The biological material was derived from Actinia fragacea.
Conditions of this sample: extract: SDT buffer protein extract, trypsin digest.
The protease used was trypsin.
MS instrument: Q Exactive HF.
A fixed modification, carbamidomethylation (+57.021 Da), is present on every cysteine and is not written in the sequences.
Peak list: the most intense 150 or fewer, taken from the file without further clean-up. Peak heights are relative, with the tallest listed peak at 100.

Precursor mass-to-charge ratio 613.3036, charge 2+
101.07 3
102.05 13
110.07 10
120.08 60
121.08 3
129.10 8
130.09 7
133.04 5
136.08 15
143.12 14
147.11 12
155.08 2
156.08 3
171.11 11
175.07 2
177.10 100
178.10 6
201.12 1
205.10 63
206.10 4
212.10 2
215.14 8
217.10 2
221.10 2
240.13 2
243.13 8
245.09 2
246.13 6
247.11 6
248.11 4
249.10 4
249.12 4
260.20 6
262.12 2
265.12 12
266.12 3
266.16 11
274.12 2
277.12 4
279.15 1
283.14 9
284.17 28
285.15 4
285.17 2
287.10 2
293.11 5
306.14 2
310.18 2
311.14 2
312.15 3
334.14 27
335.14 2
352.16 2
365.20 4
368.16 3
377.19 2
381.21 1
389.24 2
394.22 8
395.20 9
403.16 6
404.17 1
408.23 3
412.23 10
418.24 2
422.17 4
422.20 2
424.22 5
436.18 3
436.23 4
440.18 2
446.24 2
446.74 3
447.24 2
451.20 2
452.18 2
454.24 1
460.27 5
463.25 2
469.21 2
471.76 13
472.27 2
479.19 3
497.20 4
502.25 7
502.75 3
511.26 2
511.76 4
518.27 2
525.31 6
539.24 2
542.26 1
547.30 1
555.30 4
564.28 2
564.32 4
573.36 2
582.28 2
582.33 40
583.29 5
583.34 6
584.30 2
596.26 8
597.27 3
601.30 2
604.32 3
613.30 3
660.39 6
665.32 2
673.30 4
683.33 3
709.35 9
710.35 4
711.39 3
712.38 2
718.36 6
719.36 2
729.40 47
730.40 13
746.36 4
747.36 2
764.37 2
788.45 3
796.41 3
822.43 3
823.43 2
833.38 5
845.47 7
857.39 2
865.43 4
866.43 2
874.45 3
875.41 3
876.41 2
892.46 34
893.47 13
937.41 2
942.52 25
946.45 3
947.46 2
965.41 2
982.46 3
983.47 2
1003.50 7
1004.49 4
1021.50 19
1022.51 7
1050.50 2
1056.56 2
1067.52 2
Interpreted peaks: y1 at 147.11, y2 at 284.17, y3 at 412.23, y4 at 525.31, y5 at 582.33, y6 at 729.40, y6²⁺ at 365.20, y7 at 892.46, y7²⁺ at 446.74, y8 at 1021.50, y8²⁺ at 511.26, b2 at 205.10, b3 at 334.14, b4 at 497.20, y1-H2O at 129.10, y1-NH3 at 130.09, y2-H2O at 266.16, y3-H2O at 394.22, y3-NH3 at 395.20, y6-NH3 at 712.38, y8-H2O at 1003.50, y8-H2O²⁺ at 502.25, b4-H2O at 479.19, a2 at 177.10, a3 at 306.14, a4 at 469.21, prec²⁺ at 613.30, internal GI-CO at 143.12, internal GI at 171.11, internal FE-CO at 249.12, internal EY-CO at 265.12, internal QH at 266.12, internal FE at 277.12, internal YF-CO at 283.14, internal EY at 293.11, internal YF at 311.14, internal YFG at 368.16, internal FEY-H2O at 422.17, internal GIQH at 436.23, internal FEY at 440.18, internal FGIQ at 446.24, imm(Q) at 101.07, imm(E) at 102.05, imm(H) at 110.07, imm(F) at 120.08, imm(Y) at 136.08, imm(F)+i at 121.08, a2+i at 178.10, b2+i at 206.10, y2+i at 285.17, b3+i at 335.14, y7²⁺+i at 447.24, y8-H2O²⁺+i at 502.75, y5+i at 583.34, y6+i at 730.40, y7+i at 893.47, y8+i at 1022.51
Possible peptides:
- GFEYFGIQHK 0.99
Theoretical neutral mass: 1224.5928 Da; Share of listed intensity explained: 69%; Bond coverage: 8 of 9; Observed mass: 1224.593 Da; Order not fixed by the main ion series: G1-F2